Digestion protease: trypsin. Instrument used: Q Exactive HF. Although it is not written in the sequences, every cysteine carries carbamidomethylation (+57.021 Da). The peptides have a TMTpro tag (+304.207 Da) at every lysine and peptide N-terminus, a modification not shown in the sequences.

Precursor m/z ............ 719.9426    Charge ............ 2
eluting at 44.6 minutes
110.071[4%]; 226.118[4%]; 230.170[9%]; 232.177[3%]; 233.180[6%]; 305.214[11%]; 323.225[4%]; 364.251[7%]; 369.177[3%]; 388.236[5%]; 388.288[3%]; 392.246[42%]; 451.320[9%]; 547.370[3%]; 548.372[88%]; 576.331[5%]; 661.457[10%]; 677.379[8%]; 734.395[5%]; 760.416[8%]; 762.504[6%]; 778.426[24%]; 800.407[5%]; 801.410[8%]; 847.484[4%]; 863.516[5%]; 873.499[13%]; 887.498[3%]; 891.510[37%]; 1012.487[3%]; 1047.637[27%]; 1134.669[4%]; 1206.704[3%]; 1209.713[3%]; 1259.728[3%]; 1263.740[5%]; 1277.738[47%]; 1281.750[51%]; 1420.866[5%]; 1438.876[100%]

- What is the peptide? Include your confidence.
  SPSTTLPK
Confidence: 99%

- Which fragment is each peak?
  m/z 305.214: whole tag
m/z 364.251: a1
m/z 392.246: b1
m/z 451.320: y1
m/z 548.372: y2
m/z 576.331: b3
m/z 661.457: y3
m/z 677.379: b4
m/z 760.416: b5-H2O
m/z 762.504: y4
m/z 778.426: b5
m/z 863.516: a6
m/z 873.499: b6-H2O
m/z 891.510: b6
m/z 1047.637: y7
m/z 1438.876: parent

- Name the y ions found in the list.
  y1, y2, y3, y4 and y7.

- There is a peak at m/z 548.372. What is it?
  For m/z 548.372, the assignment is y2: the last 2 residues (PK), charge 1+.

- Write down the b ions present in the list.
  b1, b3, b4, b5 and b6.